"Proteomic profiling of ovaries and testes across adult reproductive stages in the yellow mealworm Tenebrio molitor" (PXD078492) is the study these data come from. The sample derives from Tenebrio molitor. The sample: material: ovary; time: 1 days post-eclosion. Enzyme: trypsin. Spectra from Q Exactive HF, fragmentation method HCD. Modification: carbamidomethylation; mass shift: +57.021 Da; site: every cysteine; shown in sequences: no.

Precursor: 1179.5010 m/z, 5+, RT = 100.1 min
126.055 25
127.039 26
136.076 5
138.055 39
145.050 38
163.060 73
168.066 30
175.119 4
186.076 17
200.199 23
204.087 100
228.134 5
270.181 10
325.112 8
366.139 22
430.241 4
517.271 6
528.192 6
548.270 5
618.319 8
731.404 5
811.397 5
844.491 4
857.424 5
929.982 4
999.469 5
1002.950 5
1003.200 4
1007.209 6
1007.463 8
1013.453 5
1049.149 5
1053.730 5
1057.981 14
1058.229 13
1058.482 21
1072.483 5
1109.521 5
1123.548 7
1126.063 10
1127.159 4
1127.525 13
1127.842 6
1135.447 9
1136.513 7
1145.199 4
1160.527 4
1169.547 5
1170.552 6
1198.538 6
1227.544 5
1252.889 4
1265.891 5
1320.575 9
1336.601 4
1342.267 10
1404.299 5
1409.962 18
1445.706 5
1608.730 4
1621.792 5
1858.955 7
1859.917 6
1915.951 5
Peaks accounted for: nothing assigned
Candidate peptides: unassigned